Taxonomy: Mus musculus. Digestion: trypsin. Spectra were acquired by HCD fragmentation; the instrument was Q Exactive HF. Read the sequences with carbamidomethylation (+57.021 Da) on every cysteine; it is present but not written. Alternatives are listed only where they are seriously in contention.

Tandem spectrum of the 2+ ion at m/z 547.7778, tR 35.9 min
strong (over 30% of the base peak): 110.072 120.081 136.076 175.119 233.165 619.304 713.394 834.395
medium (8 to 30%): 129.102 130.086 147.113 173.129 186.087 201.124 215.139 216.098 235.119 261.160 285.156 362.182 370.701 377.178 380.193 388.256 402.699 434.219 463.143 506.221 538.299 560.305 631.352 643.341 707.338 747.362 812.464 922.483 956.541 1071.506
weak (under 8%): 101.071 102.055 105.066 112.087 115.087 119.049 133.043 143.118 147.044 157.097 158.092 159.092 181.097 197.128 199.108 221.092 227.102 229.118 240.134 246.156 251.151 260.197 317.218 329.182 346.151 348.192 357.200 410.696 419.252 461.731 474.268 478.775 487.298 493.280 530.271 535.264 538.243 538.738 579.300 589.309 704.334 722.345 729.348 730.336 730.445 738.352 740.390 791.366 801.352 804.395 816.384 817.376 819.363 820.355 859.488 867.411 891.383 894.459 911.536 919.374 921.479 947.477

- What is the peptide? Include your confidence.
  FLSQIESDR
Estimated confidence: near certain

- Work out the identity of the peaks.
  834.395	y7
120.081	immonium F
233.165	a2
175.119	y1
619.304	y5
261.160	b2
506.221	y4
747.362	y6
377.178	y3
947.477	y8
158.092	y1-NH3
730.336	y6-NH3
729.348	y6-H2O
329.182	int LSQ
101.071	immonium Q
102.055	immonium E
112.087	immonium R-NH3
817.376	y7-NH3
816.384	y7-H2O
348.192	b3
Another precursor seems to contribute: ELHLNDNPM[Oxidation]GDAGLK, 3+, precursor 547.26. Ions: y1 147.113, y2 260.197, y3 317.218, b3 380.193, y4 388.256, b4 493.280, y6 560.305, y7 707.338, b6 722.345, y8 804.395